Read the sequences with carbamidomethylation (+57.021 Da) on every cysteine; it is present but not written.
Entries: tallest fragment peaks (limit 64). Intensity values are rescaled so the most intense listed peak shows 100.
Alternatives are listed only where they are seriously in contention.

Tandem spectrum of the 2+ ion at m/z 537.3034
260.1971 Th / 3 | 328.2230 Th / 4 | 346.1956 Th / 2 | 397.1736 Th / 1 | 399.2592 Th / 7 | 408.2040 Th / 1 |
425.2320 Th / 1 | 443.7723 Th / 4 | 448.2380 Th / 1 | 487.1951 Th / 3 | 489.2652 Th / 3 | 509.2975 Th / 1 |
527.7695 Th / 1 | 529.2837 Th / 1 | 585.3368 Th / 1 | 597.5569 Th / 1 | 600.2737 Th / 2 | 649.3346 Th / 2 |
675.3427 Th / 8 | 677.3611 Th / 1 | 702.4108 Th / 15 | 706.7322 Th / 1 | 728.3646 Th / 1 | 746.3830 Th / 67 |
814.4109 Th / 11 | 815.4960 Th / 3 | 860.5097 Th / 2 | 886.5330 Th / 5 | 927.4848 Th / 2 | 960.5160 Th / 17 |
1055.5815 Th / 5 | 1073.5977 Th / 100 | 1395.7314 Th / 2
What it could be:
1) LK(+86.04)AWNDIK (0.90)
PTMs: hydroxyisobutyrylation on K2
Formula: C50H80N12O14
Mass error: +0.5 ppm
Bonds covered: 6 of 7
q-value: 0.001
Protein match: Large ribosomal subunit protein uL4 (Rpl4, Q9D8E6)
Species: Mus musculus
Precursor neutral mass: 1072.592 Da
Order not shown by the fragments: N5-D6
Fragment ions: y2 +IK 260.1971 | y4 +ND 489.2652 | y5 +W 675.3427 | y6 +A 746.3830 | y7 +K(+86.04) 960.5160 | b2 +LK(+86.04) 328.2230 | b3 +A 399.2592 | b4 +W 585.3368 | b6 +ND 814.4109 | b7 +I 927.4848 | y6-H2O 728.3646 | precursor 1073.5977 | int(AWND) 487.1951

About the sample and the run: The analysed material came from Mus musculus. Experimental condition: material: kidney. The enzyme used for digestion was trypsin. The spectra were recorded on timsTOF Pro. Fragments with a clear isotope pattern were recalculated as singly charged ions.